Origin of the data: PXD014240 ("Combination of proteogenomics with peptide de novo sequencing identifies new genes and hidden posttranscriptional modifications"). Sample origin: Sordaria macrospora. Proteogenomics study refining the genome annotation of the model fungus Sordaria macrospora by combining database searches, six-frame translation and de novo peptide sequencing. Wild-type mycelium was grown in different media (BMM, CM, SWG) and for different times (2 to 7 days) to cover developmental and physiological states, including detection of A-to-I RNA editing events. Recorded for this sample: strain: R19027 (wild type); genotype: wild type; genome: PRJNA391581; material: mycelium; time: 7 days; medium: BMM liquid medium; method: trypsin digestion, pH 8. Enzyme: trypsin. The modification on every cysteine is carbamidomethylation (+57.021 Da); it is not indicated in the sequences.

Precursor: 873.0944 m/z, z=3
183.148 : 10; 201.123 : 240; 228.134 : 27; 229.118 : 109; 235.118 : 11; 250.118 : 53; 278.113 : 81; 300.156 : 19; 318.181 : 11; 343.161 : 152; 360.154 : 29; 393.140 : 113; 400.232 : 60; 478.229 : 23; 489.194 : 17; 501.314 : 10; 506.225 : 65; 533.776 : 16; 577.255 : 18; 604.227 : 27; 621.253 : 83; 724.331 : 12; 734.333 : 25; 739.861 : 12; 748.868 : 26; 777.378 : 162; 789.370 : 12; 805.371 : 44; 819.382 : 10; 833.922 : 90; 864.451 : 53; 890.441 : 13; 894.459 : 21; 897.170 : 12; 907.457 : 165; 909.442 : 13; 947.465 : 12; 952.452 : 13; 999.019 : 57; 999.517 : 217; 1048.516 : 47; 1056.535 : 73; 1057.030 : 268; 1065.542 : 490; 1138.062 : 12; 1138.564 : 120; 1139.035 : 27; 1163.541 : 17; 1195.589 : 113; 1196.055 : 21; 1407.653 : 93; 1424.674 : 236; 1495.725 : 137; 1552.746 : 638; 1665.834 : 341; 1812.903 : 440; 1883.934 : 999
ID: DINYDIAFIGAPFDTGTSYRPGAR
ID confidence: firm, 99%
Modifications: none | Taxon: Sordaria macrospora | Observed mass: 2616.261 Da | Order taken from the database: D1-I2, P12-D14, T15-R20, P21-R24
Fragment matches: a2 201.123; internal IN 228.134; b2 229.118; internal NY-CO 250.118; internal NY 278.113; internal DIA 300.156; internal FIG 318.181; b3 343.161; internal PFD 360.154; internal NYD 393.140; y4 400.232; a4 478.229; b4-NH3 489.194; b4 506.225; b5-NH3 604.227; b5 621.253; b6 734.333; y14-NH3++ 739.861; a7 777.378; b7 805.371; y8-NH3 890.441; y9-NH3 947.465; b8 952.452; y19++ 999.019; b9-NH3 1048.516; y20++ 1056.535; b9 1065.542; y21++ 1138.062; y11-NH3 1163.541; y13-NH3 1407.653; y13 1424.674; y14 1495.725; b14 1552.746; y16 1665.834; y17 1812.903; y18 1883.934